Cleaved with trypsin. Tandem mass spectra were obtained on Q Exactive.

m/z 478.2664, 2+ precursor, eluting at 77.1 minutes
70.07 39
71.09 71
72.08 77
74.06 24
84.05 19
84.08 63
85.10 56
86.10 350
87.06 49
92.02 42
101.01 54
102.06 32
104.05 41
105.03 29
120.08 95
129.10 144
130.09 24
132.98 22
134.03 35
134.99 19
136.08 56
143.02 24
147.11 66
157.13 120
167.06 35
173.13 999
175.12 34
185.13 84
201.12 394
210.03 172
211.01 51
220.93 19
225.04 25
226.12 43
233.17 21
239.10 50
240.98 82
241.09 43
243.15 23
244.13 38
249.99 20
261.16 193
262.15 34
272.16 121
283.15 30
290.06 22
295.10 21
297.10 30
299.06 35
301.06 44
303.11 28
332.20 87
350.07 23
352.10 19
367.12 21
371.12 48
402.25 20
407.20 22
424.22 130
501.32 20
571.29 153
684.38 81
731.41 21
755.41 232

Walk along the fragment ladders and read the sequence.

Precursor m/z 478.2664 at 2+ works out to 954.518 Da neutral mass.

y series, C-terminal end first, starting from the mass of water plus a proton (19.018):
y1 147.11: +128.09 = K
y2 261.16: +114.05 = N
y3 424.22: +163.06 = Y
y4 571.29: +147.07 = F
y5 684.38: +113.09 = L/I
y6 755.41: +71.03 = A
Gap from the last y ion to MH+: 200.12 = a mass that would fit L/I + S, or T + V

b series (read from the N-terminus; start 1.007, a proton):
b2 201.12: +200.11 = a mass that would fit L/I + S, or T + V
b3 272.16: +71.04 = A

That gives [200.11 Da]ALFYNK; these steps do not settle the rest. I and L are not distinguished.

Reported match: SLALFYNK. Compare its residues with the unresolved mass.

- SL: calculated 200.116, observed 200.11
Whole peptide: calculated 954.517 Da, measured 954.518.

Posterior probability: 0.99
Ions assigned:
y1 147.11
y2 261.16
y3 424.22
y4 571.29
y5 684.38
y6 755.41
b2 201.12
b3 272.16
y1-H2O 129.10
y1-NH3 130.09
y2-H2O 243.15
y2-NH3 244.13
y3-NH3 407.20
a2 173.13
internal LA-CO 157.13
internal LA 185.13
internal ALF 332.20
K-NH3 immonium 84.08
L/I immonium 86.10
N immonium 87.06
F immonium 120.08
Y immonium 136.08